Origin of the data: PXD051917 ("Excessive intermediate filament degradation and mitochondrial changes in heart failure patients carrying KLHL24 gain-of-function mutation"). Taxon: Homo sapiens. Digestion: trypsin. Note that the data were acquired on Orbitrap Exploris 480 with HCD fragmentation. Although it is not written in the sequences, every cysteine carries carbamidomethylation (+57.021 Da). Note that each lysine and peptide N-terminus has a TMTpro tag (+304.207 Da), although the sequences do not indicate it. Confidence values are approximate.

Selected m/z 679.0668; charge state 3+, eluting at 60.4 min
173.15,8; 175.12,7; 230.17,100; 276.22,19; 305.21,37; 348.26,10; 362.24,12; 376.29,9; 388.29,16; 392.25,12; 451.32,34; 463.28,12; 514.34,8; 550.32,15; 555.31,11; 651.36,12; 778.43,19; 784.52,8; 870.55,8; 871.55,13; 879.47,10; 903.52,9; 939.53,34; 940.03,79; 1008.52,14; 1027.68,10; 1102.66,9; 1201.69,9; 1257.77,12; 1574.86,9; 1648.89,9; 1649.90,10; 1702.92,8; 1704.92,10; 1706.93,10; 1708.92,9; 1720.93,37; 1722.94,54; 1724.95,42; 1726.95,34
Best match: GTSEVTESGKK
Confidence in the match: 99%
Modified residues: only the fixed ones
Molecular formula: C69[13C]21H154N16[15N]6O29
Calculated mass: 2034.1779 Da
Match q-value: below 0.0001
Source protein: Triadin (TRDN, Q13061)
Location: 603-613
Organism: Homo sapiens
Residues the ladder does not order: E4-V5, S8-K10
Interpreted peaks: 305.21 intact tag | 362.24 b1 | 451.32 y1 | 463.28 b2 | 514.34 y4++ | 550.32 b3 | 778.43 b5 | 879.47 b6 | 1008.52 b7 | 1027.68 y4 | 1257.77 y6